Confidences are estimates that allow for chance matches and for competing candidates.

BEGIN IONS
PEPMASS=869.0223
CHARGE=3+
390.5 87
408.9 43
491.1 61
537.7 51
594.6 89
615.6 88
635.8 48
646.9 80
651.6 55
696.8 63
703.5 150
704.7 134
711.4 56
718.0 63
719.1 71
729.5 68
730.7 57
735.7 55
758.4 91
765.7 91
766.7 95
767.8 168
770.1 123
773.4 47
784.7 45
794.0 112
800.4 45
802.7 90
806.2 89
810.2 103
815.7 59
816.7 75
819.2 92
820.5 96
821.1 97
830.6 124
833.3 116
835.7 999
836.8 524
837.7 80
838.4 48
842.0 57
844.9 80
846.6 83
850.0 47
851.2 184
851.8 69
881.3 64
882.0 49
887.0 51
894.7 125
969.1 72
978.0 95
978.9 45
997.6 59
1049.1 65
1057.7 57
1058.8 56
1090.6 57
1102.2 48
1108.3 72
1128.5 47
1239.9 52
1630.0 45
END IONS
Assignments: 390.5 is y3 +SQR, 615.6 is y5 +PQ, 729.5 is y6 +N, 1090.6 is y9 +NC[Carbamidomethyl]S, 703.5 is y12++ +TDV, 894.7 is y16++, 978.0 is y17++ +S[Phospho], 491.1 is b4, 758.4 is b13++, 711.4 is y6-H2O, 969.1 is y17-H2O++, 766.7 is b14-H3PO4++, 806.2 is b14-H2O++
Candidates:
1. NYNVC[Carbamidomethyl]S[Phospho]PN[Deamidated]GLTDVNC[Carbamidomethyl]SNPQSQR (0.95)
PTMs: carbamidomethylation on C5, phosphorylation on S6, deamidation on N8 and carbamidomethylation on C15 | Mass error: +3.1 ppm | Backbone bonds with an ion: 8 of 21 | Precursor neutral mass: 2604.045 Da

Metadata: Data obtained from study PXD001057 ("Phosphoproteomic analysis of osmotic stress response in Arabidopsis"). In terms of species, the sample is from Arabidopsis thaliana. Sample details: strain: Columbia-0; genotype: wild type; time: 10 d growth, 5 min treatment; medium: modified Murashige and Skoog liquid medium with 1% sucrose; extract: soluble fraction, phosphopeptides enriched by TiO2; fraction: SCX fraction 5. Acquired on LTQ Orbitrap. Fragment m/z values are accurate only to about 0.5.